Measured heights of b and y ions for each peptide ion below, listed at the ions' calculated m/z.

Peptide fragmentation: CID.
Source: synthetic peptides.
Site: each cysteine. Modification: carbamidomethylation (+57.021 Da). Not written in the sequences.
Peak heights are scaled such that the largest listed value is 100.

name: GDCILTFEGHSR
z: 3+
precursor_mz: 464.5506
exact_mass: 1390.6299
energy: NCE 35
productMz: [173.056,228.619,262.151,293.141,333.086,366.675,399.210,417.199,446.170,456.231,473.741,530.283,559.254,565.750,585.274,610.298,660.302,732.342,833.390]
int: [6,2,1,1,16,10,2,25,20,100,70,66,5,1,4,78,2,4,1]
ann: ["b2","y4++","y2","y5++","b3","y6++","y3","y7++","b4","y4","y8++","y9++","b5","b10++","y5","y10++","b6","y6","y7"]

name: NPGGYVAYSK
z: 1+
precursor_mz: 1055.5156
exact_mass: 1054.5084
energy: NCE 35
productMz: [397.208,468.245,489.209,567.314,588.278,659.315,730.377,787.398,822.378,844.420,909.410,941.473]
int: [4,14,3,8,11,21,4,37,38,100,24,52]
ann: ["y3","y4","b5","y5","b6","b7","y6","y7","b8","y8","b9","y9"]

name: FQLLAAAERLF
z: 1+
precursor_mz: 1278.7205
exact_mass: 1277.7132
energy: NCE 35
productMz: [389.218,435.271,502.302,564.314,573.340,635.351,644.377,706.388,715.414,777.425,844.456,890.509,1000.557,1003.594,1113.641,1131.652]
int: [3,19,2,3,5,4,6,6,6,8,8,7,100,8,43,69]
ann: ["b3","y3","b4","y4","b5","y5","b6","y6","b7","y7","b8","y8","b9","y9","b10","y10"]

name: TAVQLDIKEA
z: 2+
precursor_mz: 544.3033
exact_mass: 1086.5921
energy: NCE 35
productMz: [173.092,219.098,272.160,347.193,400.219,408.727,435.258,458.261,460.277,493.779,499.779,513.303,575.304,628.330,688.388,741.414,816.446,869.509,915.515,998.552]
int: [11,9,16,45,14,3,11,63,20,18,100,26,40,21,42,81,46,33,30,7]
ann: ["b2","y2","b3","y3","b4","y7++","b8++","y8++","y4","y9++","b9++","b5","y5","b6","y6","b7","y7","b8","y8","b9"]